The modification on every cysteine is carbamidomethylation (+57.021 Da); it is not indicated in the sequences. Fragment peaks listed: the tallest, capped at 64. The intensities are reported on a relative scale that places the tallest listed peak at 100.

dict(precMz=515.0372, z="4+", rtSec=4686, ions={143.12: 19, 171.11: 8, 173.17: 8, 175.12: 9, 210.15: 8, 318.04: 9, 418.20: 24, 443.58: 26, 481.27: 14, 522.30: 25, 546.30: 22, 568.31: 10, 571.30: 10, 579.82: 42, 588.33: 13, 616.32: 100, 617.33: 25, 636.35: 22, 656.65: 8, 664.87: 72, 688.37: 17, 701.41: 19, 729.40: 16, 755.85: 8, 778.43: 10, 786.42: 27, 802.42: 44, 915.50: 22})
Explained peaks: y1 175.12, y3 418.20, y4 546.30, y5 617.33, y6 688.37, y7 802.42, y8 915.50, y9++ 522.30, y10++ 579.82, y11++ 636.35, y12++ 664.87, y12+++ 443.58, y13+++ 481.27, y15++ 778.43, b6 616.32, b7 729.40, b8 786.42, y10-NH3++ 571.30, a7 701.41, int. GL-CO 143.12, int. GL 171.11
Peptide call: RPFTGGLGLDKINAAKNER
Posterior probability: 99%
Elemental formula: C89H149N29O27
Monoisotopic mass: 2056.1178 Da
Explained intensity: 90%
Cleavages seen: 13 of 18
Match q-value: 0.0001
Stretches of unproven order: R1-T4, N17-E18

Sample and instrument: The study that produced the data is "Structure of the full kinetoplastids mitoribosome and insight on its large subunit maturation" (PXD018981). The study covers Leishmania tarentolae and Trypanosoma cruzi cruzi. enzyme=trypsin. Spectrometer: Q Exactive.